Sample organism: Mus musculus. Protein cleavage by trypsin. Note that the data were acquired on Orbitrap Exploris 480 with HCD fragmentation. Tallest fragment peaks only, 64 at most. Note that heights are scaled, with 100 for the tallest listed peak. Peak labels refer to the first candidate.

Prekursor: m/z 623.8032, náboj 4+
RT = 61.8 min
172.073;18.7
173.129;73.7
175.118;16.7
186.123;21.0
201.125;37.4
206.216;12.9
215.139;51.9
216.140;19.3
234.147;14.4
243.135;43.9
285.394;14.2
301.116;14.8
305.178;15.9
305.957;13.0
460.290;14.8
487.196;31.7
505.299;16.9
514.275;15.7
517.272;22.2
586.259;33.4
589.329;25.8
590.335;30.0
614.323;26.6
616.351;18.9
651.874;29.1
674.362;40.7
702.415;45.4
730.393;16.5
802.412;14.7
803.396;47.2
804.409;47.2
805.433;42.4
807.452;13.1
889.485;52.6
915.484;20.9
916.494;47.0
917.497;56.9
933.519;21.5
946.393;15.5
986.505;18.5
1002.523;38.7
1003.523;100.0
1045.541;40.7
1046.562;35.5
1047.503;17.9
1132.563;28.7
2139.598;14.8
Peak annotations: 234.147 y2 +SK | 305.178 y3 +A | 505.299 y5 +SL | 805.433 y9 | 616.351 y13(2+) | 651.874 y14(2+) +A | 1003.523 y21(2+) | 487.196 b4 | 586.259 b5 +V | 946.393 b9 | 201.125 y4-17(2+) | 915.484 y10-18
Proposed peptide: GHYEVTGSDDEAGKLQGSGVSLASK [0.90]
Modifications: none
Elemental formula: C104H166N30O41
Calculated mass: 2491.1827 Da
Matched intensity: 27%
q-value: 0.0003
Species: Mus musculus
Observed mass: 2491.184 Da
Order not fixed by the main ion series: G1-E4, T6-D9, D10-E11, G13-Q16, G17-V20, S21-L22, S24-K25